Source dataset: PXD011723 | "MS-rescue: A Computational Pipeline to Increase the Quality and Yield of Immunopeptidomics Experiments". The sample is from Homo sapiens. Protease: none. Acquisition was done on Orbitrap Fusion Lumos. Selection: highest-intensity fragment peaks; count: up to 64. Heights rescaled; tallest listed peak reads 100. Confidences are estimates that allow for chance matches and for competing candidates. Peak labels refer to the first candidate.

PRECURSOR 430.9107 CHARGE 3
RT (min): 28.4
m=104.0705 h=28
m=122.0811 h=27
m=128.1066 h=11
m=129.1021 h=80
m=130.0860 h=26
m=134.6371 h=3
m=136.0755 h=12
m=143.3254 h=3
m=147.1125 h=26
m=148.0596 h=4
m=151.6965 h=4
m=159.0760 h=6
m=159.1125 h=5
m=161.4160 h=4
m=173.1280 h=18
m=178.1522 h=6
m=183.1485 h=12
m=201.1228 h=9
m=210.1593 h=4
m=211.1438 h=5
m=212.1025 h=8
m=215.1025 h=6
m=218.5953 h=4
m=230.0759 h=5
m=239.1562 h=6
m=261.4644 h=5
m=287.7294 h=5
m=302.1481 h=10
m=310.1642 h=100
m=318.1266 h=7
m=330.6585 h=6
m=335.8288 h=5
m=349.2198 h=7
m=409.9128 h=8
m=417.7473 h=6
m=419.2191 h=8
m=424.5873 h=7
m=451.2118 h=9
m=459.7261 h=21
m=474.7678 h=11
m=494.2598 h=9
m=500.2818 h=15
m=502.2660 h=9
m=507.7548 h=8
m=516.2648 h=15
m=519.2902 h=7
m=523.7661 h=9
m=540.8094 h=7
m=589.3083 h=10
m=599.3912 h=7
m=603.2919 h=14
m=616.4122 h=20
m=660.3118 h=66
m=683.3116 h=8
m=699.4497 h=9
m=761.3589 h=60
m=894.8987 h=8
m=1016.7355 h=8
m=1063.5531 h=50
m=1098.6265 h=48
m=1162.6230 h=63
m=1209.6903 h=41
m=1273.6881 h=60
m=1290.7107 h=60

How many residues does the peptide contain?
Residues: 11.

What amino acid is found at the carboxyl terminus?
Lysine (K).

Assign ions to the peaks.
147.11 = y1 +K | 616.41 = y5 | 417.75 = y7++ +AM(ox) | 474.77 = y8++ +N | 1063.55 = y9 +D | 1162.62 = y10 +V | 459.73 = b8++ | 516.26 = b9++ +L | 129.10 = y1-H2O | 130.09 = y1-NH3 | 599.39 = y5-NH3 | 699.45 = y6-CH4SO | 523.77 = y9-NH3++ | 1098.63 = y10-CH4SO | 210.16 = b2-H2O | 211.14 = b2-NH3 | 451.21 = b8-NH3++ | 507.75 = b9-NH3++ | 1290.71 = p

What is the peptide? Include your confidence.
KVDNAM(ox)SRLLK
Match confidence: 99%
Close rivals: none